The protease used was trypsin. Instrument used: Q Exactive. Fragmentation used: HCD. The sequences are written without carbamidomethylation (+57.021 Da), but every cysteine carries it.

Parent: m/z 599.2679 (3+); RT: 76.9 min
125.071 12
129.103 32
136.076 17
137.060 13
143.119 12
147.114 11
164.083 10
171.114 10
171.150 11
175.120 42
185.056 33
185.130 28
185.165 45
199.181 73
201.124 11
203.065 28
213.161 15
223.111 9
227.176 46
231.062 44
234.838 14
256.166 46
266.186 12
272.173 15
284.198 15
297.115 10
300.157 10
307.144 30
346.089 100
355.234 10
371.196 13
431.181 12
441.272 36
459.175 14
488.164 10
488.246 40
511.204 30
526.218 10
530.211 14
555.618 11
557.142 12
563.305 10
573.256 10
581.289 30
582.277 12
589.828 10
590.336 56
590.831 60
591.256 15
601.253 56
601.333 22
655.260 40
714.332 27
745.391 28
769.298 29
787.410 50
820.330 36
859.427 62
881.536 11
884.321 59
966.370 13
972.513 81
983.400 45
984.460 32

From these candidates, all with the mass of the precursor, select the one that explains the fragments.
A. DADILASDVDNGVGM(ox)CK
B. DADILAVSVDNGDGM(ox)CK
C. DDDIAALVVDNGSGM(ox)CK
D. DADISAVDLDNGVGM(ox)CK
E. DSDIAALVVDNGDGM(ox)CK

(C)

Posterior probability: 99%
Peak annotations: y1-H2O = 129.103, y1 = 147.114, a2 = 203.065, b2 = 231.062, int. IAA = 256.166, int. ALV = 284.198, int. DIA = 300.157, y2 = 307.144, b3 = 346.089, int. AALV = 355.234, int. DIAA = 371.196, a4 = 431.181, b4 = 459.175, y4 = 511.204, b5 = 530.211, a6 = 573.256, y6-CH4SO = 591.256, b6 = 601.253, y6 = 655.260, b7 = 714.332, y7 = 769.298, y8-CH4SO = 820.330, y8 = 884.321, y9-NH3 = 966.370, y9 = 983.400